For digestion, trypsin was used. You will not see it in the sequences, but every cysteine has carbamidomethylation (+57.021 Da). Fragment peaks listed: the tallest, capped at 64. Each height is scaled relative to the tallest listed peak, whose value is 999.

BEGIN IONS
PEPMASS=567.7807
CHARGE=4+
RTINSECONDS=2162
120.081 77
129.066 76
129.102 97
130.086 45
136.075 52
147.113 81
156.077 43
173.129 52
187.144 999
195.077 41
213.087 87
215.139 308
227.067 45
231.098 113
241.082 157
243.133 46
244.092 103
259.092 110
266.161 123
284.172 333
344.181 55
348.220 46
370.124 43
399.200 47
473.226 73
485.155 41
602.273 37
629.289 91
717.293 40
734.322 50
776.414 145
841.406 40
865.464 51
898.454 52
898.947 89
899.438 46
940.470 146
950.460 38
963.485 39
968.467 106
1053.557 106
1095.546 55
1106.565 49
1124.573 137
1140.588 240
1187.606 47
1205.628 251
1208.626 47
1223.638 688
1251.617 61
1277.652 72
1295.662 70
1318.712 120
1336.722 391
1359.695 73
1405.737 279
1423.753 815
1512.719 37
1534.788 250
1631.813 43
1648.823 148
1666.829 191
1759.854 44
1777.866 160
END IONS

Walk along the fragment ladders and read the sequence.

The precursor has m/z 567.7807 and charge 4+, which gives a neutral mass of 2267.094 Da.

y ladder from the C-terminus, baseline water + proton = 19.018:
y1 147.113: +128.095 = K
y2 284.172: +137.059 = H
y3 399.200: +115.028 = perhaps D
y5 629.289: +230.089 = a gap, perhaps E + T, or M + V
y 968.467: +339.178 = an open gap
y 1124.573: +156.106 = R
y 1223.638: +99.065 = V
y 1336.722: +113.084 = L/I
y 1423.753: +87.031 = S
y 1666.829: +243.076 = a gap, perhaps D + Q, or E + N
From the final y ion to the full peptide (MH+): 601.27 = an open gap

For the b series, read from the N-terminus and start from a proton (1.007):
b2 215.139: +214.132 = a gap, perhaps L/I + T
b3 344.181: +129.042 = E
b4 473.226: +129.045 = E
b5 602.273: +129.047 = E
b6 717.293: +115.020 = D

b 717.293 plus y 1423.753 differs from the neutral mass plus two protons by 128.06 = Q

The steps fix (214.132 Da)EEEDQSLVR(339.178 Da)(230.089 Da)(115.028 Da)HK, where a mass stands for residues that they leave open. Leu and Ile weigh the same, so both are written L.

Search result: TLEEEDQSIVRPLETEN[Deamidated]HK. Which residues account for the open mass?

214.132 = TL (calculated 214.132)
339.178 = PLE (calculated 339.179)
230.089 = TE (calculated 230.090)
115.028 = N[Deamidated] (calculated 115.027)
Its calculated mass is 2267.092 Da, and the precursor gives 2267.094.

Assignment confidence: 99%
Peak labels:
y1-18 129.102
y1-17 130.086
y1 147.113
a2 187.144
int ET-18 213.087
b2 215.139
int ET 231.098
int EE-18 241.082
int LE 243.133
int DQ 244.092
int EE 259.092
y2-18 266.161
y2 284.172
b3 344.181
y3 399.200
b4 473.226
b5 602.273
y5 629.289
b6 717.293
y13^2 776.414
y15^2 898.454
y8-18 950.460
y8 968.467
y9-18 1106.565
y9 1124.573
y10-18 1205.628
y10 1223.638
y11-18 1318.712
y11 1336.722
y12-18 1405.737
y12 1423.753
y13-17 1534.788
y14-18 1648.823
y14 1666.829
y15-18 1777.866